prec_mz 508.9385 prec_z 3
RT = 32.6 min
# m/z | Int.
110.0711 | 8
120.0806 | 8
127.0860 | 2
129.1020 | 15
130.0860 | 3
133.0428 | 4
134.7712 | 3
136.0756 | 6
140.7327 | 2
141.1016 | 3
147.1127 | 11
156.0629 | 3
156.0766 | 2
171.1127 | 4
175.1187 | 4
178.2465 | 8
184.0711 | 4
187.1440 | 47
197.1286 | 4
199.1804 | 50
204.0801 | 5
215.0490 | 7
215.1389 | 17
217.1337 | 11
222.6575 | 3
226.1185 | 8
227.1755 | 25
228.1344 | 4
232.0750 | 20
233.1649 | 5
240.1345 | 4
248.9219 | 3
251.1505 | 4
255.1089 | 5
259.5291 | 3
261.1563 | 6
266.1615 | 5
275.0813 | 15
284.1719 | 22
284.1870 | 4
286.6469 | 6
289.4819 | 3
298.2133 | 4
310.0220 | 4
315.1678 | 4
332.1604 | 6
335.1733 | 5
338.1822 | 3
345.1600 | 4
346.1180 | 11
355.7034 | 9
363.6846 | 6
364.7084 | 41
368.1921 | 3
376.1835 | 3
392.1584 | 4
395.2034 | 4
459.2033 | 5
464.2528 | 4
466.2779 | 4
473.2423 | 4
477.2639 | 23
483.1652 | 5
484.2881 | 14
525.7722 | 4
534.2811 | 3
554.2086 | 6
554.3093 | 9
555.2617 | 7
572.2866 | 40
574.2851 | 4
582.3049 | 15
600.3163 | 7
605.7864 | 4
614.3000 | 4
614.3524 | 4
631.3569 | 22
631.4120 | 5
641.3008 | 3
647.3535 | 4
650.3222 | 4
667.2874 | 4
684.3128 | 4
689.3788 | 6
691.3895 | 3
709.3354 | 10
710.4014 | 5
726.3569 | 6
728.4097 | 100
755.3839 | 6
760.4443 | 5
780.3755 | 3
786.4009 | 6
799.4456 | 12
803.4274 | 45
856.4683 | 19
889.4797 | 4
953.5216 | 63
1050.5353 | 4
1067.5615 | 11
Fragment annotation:
m/z 110.0711: Imm-H
m/z 120.0806: Imm-F
m/z 129.1020: y1-H2O
m/z 130.0860: y1-NH3
m/z 133.0428: Imm-C(cam)
m/z 147.1127: y1
m/z 199.1804: a2
m/z 204.0801: internal AC[+57.0215]-CO
m/z 226.1185: internal PGA
m/z 227.1755: b2
m/z 232.0750: internal AC[+57.0215]
m/z 251.1505: internal LH
m/z 266.1615: y2-H2O
m/z 275.0813: internal C[+57.0215]N
m/z 284.1719: y2
m/z 298.2133: b3
m/z 332.1604: internal PFS
m/z 338.1822: internal SLH
m/z 345.1600: internal LAC[+57.0215]
m/z 346.1180: internal AC[+57.0215]N
m/z 355.7034: y6-H2O²⁺
m/z 364.7084: y6²⁺
m/z 459.2033: internal LAC[+57.0215]N
m/z 466.2779: y4-H2O
m/z 477.2639: y9²⁺
m/z 484.2881: y4
m/z 525.7722: y10-NH3²⁺
m/z 534.2811: y10²⁺
m/z 555.2617: b5-NH3
m/z 572.2866: b5
m/z 582.3049: internal PFSLH
m/z 605.7864: y11-NH3²⁺
m/z 614.3000: y11²⁺
m/z 631.3569: y5
m/z 641.3008: y12-NH3²⁺
m/z 709.3354: b7-NH3
m/z 710.4014: y6-H2O
m/z 726.3569: b7
m/z 728.4097: y6
m/z 780.3755: b8-NH3
m/z 799.4456: y7
m/z 856.4683: y8
m/z 953.5216: y9
m/z 1050.5353: y10-NH3
m/z 1067.5615: y10
Proposed peptide: ILAC[+57.0215]NPGAPFSLHK, 0.99
Mods: carbamidomethylation on C4
Formula: C69H109N19O18S
Bonds covered: 11 of 13
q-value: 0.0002
Neutral mass: 1523.794 Da
Stretches of unproven order: S11-L12

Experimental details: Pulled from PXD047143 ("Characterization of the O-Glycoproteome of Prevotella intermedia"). Species of origin: Prevotella intermedia ATCC 25611 = DSM 20706. Digestion enzyme: trypsin. The instrument used was Orbitrap Fusion Lumos.